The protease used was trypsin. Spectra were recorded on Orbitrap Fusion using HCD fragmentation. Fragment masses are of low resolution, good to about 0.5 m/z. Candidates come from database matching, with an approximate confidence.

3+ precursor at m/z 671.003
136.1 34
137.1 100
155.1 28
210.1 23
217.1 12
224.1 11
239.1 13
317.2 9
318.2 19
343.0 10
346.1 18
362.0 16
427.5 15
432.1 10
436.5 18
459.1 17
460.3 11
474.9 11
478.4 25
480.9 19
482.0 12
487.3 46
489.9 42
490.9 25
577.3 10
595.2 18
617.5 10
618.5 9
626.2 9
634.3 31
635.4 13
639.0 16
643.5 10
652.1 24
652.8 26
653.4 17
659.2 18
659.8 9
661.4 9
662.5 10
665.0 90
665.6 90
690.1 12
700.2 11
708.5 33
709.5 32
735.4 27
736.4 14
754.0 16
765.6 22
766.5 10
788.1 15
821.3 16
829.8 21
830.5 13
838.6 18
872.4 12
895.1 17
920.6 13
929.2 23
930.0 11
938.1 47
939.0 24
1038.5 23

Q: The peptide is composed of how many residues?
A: 18 residues in total.

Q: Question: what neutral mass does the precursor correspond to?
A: 2009.987 Da, from (m/z − 1.00728) × 3.

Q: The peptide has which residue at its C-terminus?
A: Residue: lysine (K).

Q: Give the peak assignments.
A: [(155.1, "y1"), (318.2, "y2"), (577.3, "y5"), (634.3, "y6"), (735.4, "y7"), (872.4, "y8"), (487.3, "y9(2+)"), (765.6, "y14(2+)"), (938.1, "y17(2+)"), (224.1, "b2"), (595.2, "b5"), (1038.5, "b9"), (639.0, "b11(2+)"), (137.1, "y1-H2O"), (838.6, "b16-H2O(2+)"), (708.5, "b6 or y13(2+)"), (929.2, "b17(2+) or y17-H2O(2+)"), (665.0, "p-H2O(3+)"), (136.1, "imm. Y"), (635.4, "y6 13C"), (736.4, "y7 13C")]

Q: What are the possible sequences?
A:
* K[Label:13C(6)15N(2)]SEELISQDTHTGASTYK[Label:13C(6)15N(2)], probability 0.99